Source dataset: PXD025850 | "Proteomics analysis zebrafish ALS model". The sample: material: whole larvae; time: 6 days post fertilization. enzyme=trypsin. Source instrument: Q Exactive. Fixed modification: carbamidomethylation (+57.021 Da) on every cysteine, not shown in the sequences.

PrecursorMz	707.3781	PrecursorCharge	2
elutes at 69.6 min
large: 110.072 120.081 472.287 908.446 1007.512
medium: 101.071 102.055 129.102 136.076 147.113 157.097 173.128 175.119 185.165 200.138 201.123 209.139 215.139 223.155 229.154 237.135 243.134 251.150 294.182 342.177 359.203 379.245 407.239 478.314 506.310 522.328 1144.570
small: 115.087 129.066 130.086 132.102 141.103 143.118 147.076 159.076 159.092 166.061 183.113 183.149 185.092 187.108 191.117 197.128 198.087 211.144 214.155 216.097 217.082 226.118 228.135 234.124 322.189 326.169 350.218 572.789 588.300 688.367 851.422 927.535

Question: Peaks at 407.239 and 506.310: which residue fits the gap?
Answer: With a residue mass of 99.068, valine (V) matches the gap of 99.071.

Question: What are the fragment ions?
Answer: immonium H (110.072), a2 (129.102), immonium Y (136.076), b2 (157.097), y1 (175.119), int. IP-CO (183.149), int. PS (185.092), int. HV-CO (209.139), int. IP (211.144), int. TD (217.082), int. IH-CO (223.155), int. HV (237.135), int. IH (251.150), int. DIP (326.169), y3-NH3 (342.177), int. VIH (350.218), y3 (359.203), a4 (379.245), b4 (407.239), y4 (472.287), a5 (478.314), b5 (506.310), y10++ (572.789), y6 (688.367), y7 (851.422), y8 (908.446), y9 (1007.512), y10 (1144.570)

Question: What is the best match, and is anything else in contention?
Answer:
  GVIHVGYTDIPSR	high, 99%

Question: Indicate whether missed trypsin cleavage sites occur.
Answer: Zero missed sites.

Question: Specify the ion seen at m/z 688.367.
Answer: For m/z 688.367, the assignment is y6: the last 6 residues (TDIPSR), charge 1+.

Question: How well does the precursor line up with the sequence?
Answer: Calc. m/z 707.3779, error +0.3 ppm.